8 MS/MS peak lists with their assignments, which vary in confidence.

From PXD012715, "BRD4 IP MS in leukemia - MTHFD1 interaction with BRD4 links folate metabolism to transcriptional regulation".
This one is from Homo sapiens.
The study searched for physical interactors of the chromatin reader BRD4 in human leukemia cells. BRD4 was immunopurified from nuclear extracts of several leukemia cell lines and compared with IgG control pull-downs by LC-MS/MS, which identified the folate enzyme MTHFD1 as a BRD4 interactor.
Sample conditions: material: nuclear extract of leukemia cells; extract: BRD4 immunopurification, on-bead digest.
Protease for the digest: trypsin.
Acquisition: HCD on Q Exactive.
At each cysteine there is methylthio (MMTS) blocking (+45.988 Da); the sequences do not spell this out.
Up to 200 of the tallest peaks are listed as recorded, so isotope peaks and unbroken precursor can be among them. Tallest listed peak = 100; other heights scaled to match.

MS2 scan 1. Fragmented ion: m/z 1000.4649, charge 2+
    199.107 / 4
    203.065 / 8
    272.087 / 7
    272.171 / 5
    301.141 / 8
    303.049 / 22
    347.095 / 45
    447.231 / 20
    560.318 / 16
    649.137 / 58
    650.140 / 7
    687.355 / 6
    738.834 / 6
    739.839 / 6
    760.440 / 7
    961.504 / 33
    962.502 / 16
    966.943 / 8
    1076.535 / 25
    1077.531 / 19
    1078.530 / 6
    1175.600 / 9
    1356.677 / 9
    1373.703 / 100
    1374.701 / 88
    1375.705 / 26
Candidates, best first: {"SDSSSYPTVDSNSLLGQSR": 0.90}
Labelled peaks:
mz,ion
1373.703,y13+
1374.701,y13+ 13C
961.504,y9+
1375.705,y13+ 13C2
1076.535,y10+
447.231,y4+
1077.531,y10+ 13C
962.502,y9+ 13C
560.318,y5+
1175.600,y11+
1356.677,y13-NH3+
203.065,b2+
272.087,b3-H2O+
760.440,y7+
1078.530,y10+ 13C2
687.355,y13++
199.107,internal PT

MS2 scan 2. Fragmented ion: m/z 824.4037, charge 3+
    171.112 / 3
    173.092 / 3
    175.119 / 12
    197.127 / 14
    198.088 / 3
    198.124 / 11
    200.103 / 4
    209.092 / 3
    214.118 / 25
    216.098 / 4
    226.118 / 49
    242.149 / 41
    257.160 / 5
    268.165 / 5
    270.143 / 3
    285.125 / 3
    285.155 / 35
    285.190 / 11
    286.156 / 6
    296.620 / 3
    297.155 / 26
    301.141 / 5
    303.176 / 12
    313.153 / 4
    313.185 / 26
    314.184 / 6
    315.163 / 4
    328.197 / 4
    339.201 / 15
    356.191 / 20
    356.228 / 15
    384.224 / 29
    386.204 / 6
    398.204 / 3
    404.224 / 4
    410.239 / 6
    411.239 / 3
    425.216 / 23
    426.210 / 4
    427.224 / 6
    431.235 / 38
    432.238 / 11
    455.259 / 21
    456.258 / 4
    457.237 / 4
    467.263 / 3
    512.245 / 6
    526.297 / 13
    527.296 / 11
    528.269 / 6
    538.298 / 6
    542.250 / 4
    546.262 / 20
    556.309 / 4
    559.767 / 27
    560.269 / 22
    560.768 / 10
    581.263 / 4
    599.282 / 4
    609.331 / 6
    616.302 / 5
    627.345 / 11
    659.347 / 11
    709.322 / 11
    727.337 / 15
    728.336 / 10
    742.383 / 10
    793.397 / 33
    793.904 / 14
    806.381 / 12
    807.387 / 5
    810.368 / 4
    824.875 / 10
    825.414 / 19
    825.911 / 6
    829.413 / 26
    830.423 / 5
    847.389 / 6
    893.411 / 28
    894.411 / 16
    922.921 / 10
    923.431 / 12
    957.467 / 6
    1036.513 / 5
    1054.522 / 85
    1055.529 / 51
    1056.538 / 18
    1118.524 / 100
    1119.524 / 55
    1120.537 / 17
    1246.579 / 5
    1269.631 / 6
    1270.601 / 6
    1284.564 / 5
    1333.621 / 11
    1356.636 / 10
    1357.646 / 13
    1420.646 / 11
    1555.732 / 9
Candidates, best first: {"AAVAAAATPQAQSSQPQSM(+15.99)LDQQR": 0.99}
Labelled peaks:
mz,ion
1118.524,y9+
1054.522,y9-CH4SO+
1119.524,y9+ 13C
1055.529,y9-CH4SO+ 13C
226.118,internal PQ
242.149,b3+
431.235,y3+
285.155,internal AAAA
384.224,b5+
893.411,y7+
559.767,y9++
829.413,y7-CH4SO+
313.185,b4+
297.155,internal PQA
214.118,internal AAA
425.216,internal PQAQ
560.269,y9++ 13C
455.259,b6+
546.262,y4+
1056.538,y9-CH4SO+ 13C2
894.411,y7+ 13C
356.228,a5+
526.297,b7+
806.381,y6+
303.176,y2+
175.119,y1+
627.345,b8+
1420.646,y12+
285.190,a4+
659.347,y5+
1333.621,y11+
432.238,y3+ 13C
198.124,internal PQ-CO
560.768,y9++ 13C2
922.921,y16++
742.383,y6-CH4SO+
1555.732,y14-CH4SO+
512.245,internal PQAQS
957.467,y8-CH4SO+
286.156,internal AAAA 13C
609.331,b8-H2O+
1246.579,y10+
830.423,y7-CH4SO+ 13C
807.387,y6+ 13C
810.368,y14++
200.103,internal QA
313.153,internal SQP
216.098,internal QS
456.258,b6+ 13C
315.163,internal AAAT
171.112,internal AV
270.143,internal ATP
398.204,internal ATPQ
198.088,internal QS-H2O
173.092,internal AT

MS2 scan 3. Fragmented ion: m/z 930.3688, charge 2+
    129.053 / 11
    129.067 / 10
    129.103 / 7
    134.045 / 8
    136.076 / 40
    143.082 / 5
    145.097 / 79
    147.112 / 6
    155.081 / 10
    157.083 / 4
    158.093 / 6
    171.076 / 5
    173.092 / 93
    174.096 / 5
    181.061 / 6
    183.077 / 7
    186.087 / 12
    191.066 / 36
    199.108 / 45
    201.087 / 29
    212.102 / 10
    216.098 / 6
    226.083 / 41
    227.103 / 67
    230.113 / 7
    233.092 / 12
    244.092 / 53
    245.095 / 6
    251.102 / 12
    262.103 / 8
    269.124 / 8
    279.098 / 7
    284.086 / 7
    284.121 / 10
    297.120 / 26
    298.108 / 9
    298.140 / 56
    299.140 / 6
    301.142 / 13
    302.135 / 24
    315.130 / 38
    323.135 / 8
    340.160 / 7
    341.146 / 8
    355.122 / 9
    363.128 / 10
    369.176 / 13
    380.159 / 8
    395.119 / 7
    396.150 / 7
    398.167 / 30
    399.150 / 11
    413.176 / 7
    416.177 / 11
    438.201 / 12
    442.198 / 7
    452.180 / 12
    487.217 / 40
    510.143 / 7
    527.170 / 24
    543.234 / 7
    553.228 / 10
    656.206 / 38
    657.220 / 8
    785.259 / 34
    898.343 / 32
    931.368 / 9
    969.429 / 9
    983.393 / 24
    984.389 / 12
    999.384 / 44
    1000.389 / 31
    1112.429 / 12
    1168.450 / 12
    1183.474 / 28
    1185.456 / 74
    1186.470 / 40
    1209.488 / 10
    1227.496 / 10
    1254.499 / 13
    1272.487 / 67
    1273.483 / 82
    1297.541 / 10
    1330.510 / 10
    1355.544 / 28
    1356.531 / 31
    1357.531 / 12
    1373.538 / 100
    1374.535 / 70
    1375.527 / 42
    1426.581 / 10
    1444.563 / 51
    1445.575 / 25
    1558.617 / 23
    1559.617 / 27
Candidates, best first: {"TAENATSGETLEENEAGD with a sodium ion in place of a proton (+21.982 Da) (unlocalised)": 0.90}
Labelled peaks:
mz,ion
1373.538,y13+
173.092,b2+
1273.483,y12+ 13C
145.097,a2+
1185.456,y11+
1374.535,y13+ 13C
1272.487,y12+
244.092,y3-H2O+
1444.563,y14+
999.384,y9+
1375.527,y13+ 13C2
487.217,b5+
315.130,internal AEN
191.066,y2+
785.259,y7+
898.343,y8+
1000.389,y9+ 13C
398.167,b4-H2O+
201.087,internal AE
1559.617,y15+ 13C
297.120,internal AEN-H2O
1445.575,y14+ 13C
527.170,y5+
302.135,b3+
1558.617,y15+
186.087,internal NA
399.150,b4-NH3+
416.177,b4+
155.081,b2-H2O+
284.121,b3-H2O+
129.067,internal AG
262.103,y3+
134.045,y1+
395.119,y4-H2O+
183.077,internal AE-H2O
510.143,y5-NH3+
158.093,internal NA-CO
245.095,y3-H2O+ 13C
174.096,b2+ 13C

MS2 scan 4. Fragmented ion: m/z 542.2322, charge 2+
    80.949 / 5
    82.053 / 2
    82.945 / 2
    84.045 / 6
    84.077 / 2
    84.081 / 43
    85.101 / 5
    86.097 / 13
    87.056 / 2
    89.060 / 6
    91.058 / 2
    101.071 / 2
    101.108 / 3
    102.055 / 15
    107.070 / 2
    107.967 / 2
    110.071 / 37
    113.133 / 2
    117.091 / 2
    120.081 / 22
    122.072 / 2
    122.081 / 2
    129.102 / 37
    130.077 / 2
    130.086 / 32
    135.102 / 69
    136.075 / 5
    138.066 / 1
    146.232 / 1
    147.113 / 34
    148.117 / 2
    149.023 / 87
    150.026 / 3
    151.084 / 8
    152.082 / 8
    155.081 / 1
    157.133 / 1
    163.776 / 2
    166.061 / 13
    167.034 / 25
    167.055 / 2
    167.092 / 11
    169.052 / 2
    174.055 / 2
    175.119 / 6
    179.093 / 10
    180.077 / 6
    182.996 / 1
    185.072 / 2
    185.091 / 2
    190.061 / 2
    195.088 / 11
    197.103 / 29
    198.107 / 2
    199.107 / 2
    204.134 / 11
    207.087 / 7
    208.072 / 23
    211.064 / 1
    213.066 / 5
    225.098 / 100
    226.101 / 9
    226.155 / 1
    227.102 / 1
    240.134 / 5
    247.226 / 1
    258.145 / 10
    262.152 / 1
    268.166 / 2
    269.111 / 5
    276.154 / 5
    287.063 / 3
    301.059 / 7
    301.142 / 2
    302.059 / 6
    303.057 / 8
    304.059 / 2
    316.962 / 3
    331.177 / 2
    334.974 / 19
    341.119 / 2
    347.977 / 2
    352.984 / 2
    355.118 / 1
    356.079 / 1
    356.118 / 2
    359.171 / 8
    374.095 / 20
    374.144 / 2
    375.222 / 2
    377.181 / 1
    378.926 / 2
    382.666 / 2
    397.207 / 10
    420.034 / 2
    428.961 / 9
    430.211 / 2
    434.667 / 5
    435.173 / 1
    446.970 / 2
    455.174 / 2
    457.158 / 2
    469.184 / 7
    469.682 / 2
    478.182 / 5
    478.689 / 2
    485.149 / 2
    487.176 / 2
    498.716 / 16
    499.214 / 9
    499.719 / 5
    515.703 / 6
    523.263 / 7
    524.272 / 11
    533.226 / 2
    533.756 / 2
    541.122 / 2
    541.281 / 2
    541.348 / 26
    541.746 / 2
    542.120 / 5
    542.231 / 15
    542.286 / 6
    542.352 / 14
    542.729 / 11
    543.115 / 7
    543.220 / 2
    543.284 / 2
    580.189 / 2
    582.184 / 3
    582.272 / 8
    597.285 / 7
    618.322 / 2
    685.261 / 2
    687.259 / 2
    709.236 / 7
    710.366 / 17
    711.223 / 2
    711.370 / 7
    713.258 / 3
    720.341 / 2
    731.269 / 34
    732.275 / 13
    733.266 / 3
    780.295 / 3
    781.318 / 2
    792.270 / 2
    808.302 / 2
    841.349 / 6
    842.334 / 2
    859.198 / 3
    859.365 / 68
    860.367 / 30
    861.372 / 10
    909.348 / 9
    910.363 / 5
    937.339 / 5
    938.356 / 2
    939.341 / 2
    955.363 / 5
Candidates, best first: {"SHCIAEVEK + a sodium ion in place of a proton (+21.982 Da) (site open)": 0.90}
Labelled peaks:
mz,ion
225.098,b2+
859.365,y7+
84.081,Imm-K-NH3
129.102,y1-H2O+
110.071,Imm-H
147.113,y1+
130.086,y1-NH3+
860.367,y7+ 13C
197.103,a2+
374.095,b3+
710.366,y6+
498.716,y8++
542.231,p++
102.055,Imm-E
86.097,Imm-L/I
542.729,p++ 13C
861.372,y7+ 13C2
258.145,y2-H2O+
499.214,y8++ 13C
226.101,b2+ 13C
597.285,y5+
709.236,b6+
207.087,b2-H2O+
711.370,y6+ 13C
469.184,b8++
84.045,Imm-E-H2O
841.349,y7-H2O+
499.719,y8++ 13C2
276.154,y2+
937.339,b8+
101.108,Imm-K
487.176,b4+
533.226,p-H2O++
485.149,internal CIAE(+21.98)
375.222,y3+
469.682,b8++ 13C
198.107,a2+ 13C
842.334,y7-NH3+
808.302,b7+
148.117,y1+ 13C
227.102,b2+ 13C2
356.079,b3-H2O+

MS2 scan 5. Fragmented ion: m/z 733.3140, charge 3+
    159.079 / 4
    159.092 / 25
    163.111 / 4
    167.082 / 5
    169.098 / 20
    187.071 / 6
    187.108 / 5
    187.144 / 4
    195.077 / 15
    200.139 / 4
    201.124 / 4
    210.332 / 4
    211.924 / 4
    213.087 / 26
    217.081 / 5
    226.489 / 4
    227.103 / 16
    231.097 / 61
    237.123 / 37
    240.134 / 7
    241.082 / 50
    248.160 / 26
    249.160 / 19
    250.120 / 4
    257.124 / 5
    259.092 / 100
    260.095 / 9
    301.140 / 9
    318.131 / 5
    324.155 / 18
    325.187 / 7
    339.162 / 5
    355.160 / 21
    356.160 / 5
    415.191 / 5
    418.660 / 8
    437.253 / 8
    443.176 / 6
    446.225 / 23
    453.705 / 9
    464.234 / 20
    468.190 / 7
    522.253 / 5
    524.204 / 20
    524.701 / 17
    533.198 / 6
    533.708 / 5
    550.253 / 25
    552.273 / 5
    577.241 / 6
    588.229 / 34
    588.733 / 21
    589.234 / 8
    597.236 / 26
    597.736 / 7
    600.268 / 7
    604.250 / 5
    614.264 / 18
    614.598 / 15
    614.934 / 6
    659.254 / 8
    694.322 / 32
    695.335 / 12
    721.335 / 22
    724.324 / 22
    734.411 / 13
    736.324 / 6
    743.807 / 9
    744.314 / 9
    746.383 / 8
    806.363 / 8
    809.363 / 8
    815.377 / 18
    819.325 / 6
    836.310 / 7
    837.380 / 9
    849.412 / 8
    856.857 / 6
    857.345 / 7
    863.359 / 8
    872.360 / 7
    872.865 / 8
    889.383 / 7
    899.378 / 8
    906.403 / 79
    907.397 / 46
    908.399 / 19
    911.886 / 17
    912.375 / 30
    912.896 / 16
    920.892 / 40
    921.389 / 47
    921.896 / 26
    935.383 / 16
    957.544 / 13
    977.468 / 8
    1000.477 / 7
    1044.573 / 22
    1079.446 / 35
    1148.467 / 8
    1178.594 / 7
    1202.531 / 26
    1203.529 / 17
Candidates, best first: {"EEVPAADLSDQVPDTESETK with a calcium ion in place of two protons (+37.947 Da); the site is not settled": 0.40}
Labelled peaks:
mz,ion
259.092,b2+
906.403,y8+
231.097,a2+
241.082,b2-H2O+
921.389,y17++ 13C
920.892,y17++
694.322,y6+
912.375,y17-NH3++
248.160,y2+
921.896,y17++ 13C2
213.087,internal PD
446.225,y4-H2O+
355.160,internal PAAD
169.098,internal PA
464.234,y4+
614.264,y17+++
911.886,y17-H2O++
614.598,y17+++ 13C
453.705,y8++
260.095,b2+ 13C
743.807,y13++
744.314,y13++ 13C
863.359,y16-H2O++
659.254,internal PDTESE
872.865,y16++ 13C
872.360,y16++
889.383,y8-NH3+
240.134,internal PAA
325.187,internal QVP
614.934,y17+++ 13C2
443.176,internal PDTE
187.071,internal AD
318.131,internal TES
356.160,internal PAAD 13C
217.081,internal DT
201.124,internal LS

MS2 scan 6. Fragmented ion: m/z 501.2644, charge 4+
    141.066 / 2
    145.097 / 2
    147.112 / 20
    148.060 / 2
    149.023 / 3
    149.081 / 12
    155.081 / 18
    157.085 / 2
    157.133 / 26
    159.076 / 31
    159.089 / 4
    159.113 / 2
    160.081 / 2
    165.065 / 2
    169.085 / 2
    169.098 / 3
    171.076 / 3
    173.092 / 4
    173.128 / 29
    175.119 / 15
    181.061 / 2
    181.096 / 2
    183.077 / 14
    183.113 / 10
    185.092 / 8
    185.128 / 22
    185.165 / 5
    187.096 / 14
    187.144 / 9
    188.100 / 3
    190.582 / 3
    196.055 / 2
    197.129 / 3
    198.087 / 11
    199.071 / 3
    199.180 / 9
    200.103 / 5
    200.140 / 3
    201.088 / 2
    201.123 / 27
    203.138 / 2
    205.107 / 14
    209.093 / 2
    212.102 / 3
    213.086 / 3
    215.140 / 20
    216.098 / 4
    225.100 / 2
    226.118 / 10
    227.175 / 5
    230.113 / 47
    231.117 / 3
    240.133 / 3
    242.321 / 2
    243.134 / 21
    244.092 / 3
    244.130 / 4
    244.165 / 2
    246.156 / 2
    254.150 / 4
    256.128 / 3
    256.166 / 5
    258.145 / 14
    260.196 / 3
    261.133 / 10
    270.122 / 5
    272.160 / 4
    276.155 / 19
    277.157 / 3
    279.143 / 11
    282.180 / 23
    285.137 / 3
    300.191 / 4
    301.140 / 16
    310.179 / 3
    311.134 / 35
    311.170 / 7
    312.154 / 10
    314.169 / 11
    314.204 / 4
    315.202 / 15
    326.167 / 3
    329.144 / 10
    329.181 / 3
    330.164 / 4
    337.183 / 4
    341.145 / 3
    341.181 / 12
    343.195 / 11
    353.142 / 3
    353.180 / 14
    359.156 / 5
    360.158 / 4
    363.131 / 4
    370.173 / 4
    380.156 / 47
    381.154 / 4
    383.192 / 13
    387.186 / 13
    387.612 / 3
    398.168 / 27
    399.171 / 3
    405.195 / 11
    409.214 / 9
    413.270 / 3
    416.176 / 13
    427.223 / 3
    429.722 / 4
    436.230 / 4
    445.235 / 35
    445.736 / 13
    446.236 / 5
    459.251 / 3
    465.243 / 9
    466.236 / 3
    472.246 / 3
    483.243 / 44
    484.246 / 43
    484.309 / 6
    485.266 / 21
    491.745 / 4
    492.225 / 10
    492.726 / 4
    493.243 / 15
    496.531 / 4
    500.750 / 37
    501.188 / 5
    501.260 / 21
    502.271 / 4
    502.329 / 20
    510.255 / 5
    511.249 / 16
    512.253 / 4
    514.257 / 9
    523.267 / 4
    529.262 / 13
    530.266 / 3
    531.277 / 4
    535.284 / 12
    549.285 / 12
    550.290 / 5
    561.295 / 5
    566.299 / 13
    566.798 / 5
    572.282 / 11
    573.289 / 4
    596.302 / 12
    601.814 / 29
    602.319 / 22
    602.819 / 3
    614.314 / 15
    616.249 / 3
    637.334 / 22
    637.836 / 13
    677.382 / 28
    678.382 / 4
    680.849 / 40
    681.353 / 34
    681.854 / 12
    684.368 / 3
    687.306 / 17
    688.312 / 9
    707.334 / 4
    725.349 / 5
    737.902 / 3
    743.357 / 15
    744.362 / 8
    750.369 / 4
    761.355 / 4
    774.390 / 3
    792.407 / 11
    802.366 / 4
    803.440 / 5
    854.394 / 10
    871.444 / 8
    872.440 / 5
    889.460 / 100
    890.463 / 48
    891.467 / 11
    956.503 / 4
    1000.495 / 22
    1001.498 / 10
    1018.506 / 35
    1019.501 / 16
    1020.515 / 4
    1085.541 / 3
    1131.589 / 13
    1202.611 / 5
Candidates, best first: unidentified

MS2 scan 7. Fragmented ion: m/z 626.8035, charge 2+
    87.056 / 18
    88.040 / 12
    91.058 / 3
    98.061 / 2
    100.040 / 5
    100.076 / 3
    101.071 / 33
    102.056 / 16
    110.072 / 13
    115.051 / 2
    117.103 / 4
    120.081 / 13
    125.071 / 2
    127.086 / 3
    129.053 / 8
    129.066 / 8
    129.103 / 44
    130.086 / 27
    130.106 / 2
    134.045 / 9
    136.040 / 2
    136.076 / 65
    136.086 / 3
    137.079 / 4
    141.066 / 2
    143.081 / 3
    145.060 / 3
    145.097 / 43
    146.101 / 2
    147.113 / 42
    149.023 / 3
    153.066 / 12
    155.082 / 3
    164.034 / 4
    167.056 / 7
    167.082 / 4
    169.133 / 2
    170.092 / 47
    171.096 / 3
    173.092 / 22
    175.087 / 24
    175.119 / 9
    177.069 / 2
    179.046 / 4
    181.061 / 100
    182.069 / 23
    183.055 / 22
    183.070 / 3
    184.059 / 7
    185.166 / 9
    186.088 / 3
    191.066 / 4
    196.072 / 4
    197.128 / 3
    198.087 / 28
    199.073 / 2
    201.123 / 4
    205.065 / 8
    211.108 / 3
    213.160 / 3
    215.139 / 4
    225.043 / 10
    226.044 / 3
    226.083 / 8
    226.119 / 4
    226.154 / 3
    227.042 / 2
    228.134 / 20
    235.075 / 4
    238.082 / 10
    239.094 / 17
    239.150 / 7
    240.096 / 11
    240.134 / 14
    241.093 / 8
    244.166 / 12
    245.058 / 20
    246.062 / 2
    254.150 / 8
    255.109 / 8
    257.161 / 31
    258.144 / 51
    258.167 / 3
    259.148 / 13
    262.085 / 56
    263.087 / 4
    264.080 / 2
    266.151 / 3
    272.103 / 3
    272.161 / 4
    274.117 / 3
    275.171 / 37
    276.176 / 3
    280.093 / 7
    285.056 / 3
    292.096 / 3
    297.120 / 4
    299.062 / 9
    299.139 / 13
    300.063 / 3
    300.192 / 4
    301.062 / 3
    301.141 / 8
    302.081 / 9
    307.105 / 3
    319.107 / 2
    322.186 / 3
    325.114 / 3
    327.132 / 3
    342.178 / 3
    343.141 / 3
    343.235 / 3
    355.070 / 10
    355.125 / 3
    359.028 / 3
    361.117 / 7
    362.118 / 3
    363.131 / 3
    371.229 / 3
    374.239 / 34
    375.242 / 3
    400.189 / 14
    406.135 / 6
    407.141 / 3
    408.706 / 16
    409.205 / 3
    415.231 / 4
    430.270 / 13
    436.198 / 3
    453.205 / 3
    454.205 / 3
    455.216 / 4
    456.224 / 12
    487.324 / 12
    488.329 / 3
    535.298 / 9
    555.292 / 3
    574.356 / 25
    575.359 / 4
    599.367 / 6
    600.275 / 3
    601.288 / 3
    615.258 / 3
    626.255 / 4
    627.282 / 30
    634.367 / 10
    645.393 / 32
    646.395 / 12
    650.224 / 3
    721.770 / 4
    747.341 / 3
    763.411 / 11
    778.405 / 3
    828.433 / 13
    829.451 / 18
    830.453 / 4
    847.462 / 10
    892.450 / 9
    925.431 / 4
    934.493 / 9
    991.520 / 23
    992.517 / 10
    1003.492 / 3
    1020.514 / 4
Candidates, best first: {"NM(+15.99)GSW(+15.99)ASLVQK": 0.90}
Labelled peaks:
mz,ion
262.085,b2+
258.144,y2-NH3+
129.103,y1-H2O+
147.113,y1+
275.171,y2+
374.239,y3+
101.071,Imm-Q
645.393,y6+
257.161,y2-H2O+
198.087,b2-CH4SO+
130.086,y1-NH3+
574.356,y5+
991.520,y9+
245.058,b2-NH3+
87.056,a1+
829.451,y7-H2O+
259.148,y2-NH3+ 13C
487.324,y4+
646.395,y6+ 13C
992.517,y9+ 13C
847.462,y7+
302.081,b3-NH3+
934.493,y8+
255.109,b3-CH4SO+
254.150,internal ASL-H2O
406.135,b4+
575.359,y5+ 13C
272.161,internal ASL
415.231,y7-H2O++
830.453,y7-H2O+ 13C
300.192,internal SLV
263.087,b2+ 13C
488.329,y4+ 13C
292.096,internal M(+15.99)GS
276.176,y2+ 13C
371.229,internal ASLV
258.167,y2-H2O+ 13C
407.141,b4+ 13C
375.242,y3+ 13C
319.107,b3+
246.062,b2-NH3+ 13C
130.106,y1-H2O+ 13C

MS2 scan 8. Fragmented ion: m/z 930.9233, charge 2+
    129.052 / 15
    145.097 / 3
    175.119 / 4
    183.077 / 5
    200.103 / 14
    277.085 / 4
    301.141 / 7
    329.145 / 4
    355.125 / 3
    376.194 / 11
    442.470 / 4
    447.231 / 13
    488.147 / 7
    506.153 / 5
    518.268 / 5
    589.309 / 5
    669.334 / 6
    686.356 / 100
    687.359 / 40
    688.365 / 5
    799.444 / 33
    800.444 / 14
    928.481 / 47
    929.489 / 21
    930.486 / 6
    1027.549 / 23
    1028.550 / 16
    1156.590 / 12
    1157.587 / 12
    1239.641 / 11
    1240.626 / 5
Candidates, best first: {"AQENDM(+15.99)EVELPAAANSR": 0.99}
Labelled peaks:
mz,ion
686.356,y7+
928.481,y9+
687.359,y7+ 13C
799.444,y8+
1027.549,y10+
929.489,y9+ 13C
1028.550,y10+ 13C
200.103,b2+
800.444,y8+ 13C
447.231,y4+
1156.590,y11+
1157.587,y11+ 13C
376.194,y3+
669.334,y7-NH3+
930.486,y9+ 13C2
688.365,y7+ 13C2
506.153,internal ENDM(+15.99)
518.268,y5+
589.309,y6+
183.077,b2-NH3+
175.119,y1+
277.085,internal M(+15.99)E
329.145,b3+